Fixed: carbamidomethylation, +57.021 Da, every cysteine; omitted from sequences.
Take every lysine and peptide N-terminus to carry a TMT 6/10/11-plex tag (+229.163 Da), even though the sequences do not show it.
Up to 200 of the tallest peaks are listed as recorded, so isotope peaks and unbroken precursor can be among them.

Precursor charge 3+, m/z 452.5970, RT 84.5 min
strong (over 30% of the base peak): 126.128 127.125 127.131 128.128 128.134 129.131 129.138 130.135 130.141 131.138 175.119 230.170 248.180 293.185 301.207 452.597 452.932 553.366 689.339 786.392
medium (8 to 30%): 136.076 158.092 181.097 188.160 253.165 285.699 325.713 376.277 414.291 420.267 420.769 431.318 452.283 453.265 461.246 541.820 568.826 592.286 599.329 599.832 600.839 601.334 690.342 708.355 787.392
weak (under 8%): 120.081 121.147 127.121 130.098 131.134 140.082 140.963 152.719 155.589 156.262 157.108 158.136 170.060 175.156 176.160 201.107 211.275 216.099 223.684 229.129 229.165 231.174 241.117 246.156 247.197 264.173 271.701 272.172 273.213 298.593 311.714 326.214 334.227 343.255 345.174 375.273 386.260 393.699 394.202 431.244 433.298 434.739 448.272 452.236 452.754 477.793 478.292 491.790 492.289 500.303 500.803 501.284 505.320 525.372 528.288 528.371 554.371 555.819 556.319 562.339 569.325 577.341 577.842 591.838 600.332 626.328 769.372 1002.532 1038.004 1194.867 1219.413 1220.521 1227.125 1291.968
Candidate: ALRPPMSQAR
Assignment confidence: 99%
Mods: only the fixed ones; Chemical formula: C55[13C]4H103N18[15N]O15S; Calculated mass: 1354.7706 Da; Share of listed intensity explained: 69%; Backbone bonds with an ion: 9 of 9; Protein match: Calcyphosin (CAPS, Q13938); Location: 171-180; Measured neutral mass: 1354.769 Da; Residues the ladder does not order: none
Explained peaks: 126.128 (reporter ion) | 127.121 (reporter ion) | 127.125 (reporter ion) | 127.131 (reporter ion) | 128.128 (reporter ion) | 128.134 (reporter ion) | 129.131 (reporter ion) | 129.138 (reporter ion) | 130.135 (reporter ion) | 130.141 (reporter ion) | 131.134 (reporter ion) | 131.138 (reporter ion) | 157.108 (y(1)-H2O) | 158.092 (y(1)-NH3) | 175.119 (y(1)) | 216.099 (internal-SQ) | 229.129 (y(2)-NH3) | 230.170 (cleaved tag) | 231.174 (cleaved tag isotope) | 246.156 (y(2)) | 273.213 (a(1)) | 285.699 (b(3)++) | 301.207 (b(1)) | 325.713 (b(4)-NH3++) | 326.214 (b(4)-NH3++ isotope) | 334.227 (b(4)++) | 345.174 (y(6)++) | 393.699 (y(7)++) | 394.202 (y(7)++ isotope) | 414.291 (b(2)) | 448.272 (b(6)++) | 452.597 (p+++) | 452.932 (p+++ isotope) | 453.265 (p+++ 2nd isotope) | 461.246 (y(4)) | 491.790 (b(7)++) | 492.289 (b(7)++ isotope) | 528.288 (y(9)++) | 553.366 (b(3)-NH3) | 554.371 (b(3)-NH3 isotope) | 555.819 (b(8)++) | 556.319 (b(8)++ isotope) | 592.286 (y(5)) | 689.339 (y(6)) | 690.342 (y(6) isotope) | 769.372 (y(7)-NH3) | 786.392 (y(7)) | 787.392 (y(7) isotope)

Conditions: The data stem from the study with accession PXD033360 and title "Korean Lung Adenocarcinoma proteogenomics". Organism of origin: Homo sapiens. Sample conditions: material: lung tissue; clinical group: never-smoker lung adenocarcinoma without EGFR or ALK alteration; extract: tryptic peptides, high-pH reversed-phase fraction, global proteome; fraction: 5. The protein sample was treated with trypsin for digestion. Data were collected with HCD fragmentation on Q Exactive.